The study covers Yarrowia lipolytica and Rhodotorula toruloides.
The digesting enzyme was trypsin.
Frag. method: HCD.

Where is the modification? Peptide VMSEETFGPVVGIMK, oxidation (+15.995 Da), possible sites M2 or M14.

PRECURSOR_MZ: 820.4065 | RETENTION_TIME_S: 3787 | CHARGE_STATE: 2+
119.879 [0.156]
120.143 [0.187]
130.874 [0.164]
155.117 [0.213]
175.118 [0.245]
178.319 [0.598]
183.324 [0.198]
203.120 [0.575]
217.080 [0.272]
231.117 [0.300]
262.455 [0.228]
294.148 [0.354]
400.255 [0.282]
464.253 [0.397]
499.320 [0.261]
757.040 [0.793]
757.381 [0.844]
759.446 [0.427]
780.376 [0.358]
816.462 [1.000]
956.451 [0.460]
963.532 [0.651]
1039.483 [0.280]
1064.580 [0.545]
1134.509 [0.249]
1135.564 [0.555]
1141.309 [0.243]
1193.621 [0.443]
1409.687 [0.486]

It is on M14, making the peptide VMSEETFGPVVGIM[+15.9949]K. Checked against y8 at 816.462, y9 at 963.532 and y10 at 1064.580: M14 fits, no fit for M2.

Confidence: high, 99%
Peaks accounted for:
a2	203.120
internal-SE	217.080
b2	231.117
y2	294.148
y4-CH4SO	400.255
y4	464.253
y5-CH4SO	499.320
y7	759.446
y8	816.462
y9	963.532
y10	1064.580
y11	1193.621
y13	1409.687